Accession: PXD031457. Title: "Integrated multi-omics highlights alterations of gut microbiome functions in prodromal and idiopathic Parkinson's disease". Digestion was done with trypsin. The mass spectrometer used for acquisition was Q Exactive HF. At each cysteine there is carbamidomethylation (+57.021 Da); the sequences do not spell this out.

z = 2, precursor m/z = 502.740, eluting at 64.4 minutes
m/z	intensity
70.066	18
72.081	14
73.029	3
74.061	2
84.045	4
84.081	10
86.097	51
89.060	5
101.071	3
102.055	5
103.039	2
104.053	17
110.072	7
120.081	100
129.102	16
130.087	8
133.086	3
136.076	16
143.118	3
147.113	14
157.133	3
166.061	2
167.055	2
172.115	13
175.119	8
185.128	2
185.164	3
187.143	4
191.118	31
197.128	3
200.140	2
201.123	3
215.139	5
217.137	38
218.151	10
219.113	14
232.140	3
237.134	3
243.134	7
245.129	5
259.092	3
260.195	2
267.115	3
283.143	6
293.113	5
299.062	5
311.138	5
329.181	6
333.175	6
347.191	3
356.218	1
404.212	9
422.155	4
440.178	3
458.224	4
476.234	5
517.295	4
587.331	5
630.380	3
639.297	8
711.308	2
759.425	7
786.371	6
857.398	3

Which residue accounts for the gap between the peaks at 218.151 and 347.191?
The interval measures 129.040 and matches glutamate (E), residue mass 129.043.

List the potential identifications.
- FAFYEEAK, probability 99%

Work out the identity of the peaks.
84.045  immonium E-H2O
84.081  immonium K-NH3
102.055  immonium E
120.081  immonium F
129.102  y1-H2O
130.087  y1-NH3
136.076  immonium Y
147.113  y1
191.118  a2
200.140  y2-H2O
201.123  y2-NH3
218.151  y2
219.113  b2
259.092  internal EE
283.143  internal FY-CO
293.113  internal YE
311.138  internal FY
329.181  y3-H2O
347.191  y3
422.155  internal YEE
440.178  internal FYE
458.224  y4-H2O
476.234  y4
639.297  y5
786.371  y6
857.398  y7

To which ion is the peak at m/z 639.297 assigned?
m/z 639.297 represents y5, namely the last 5 residues (YEEAK), charge 1+.

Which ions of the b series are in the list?
b2.

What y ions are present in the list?
y1, y2, y3, y4, y5, y6 and y7.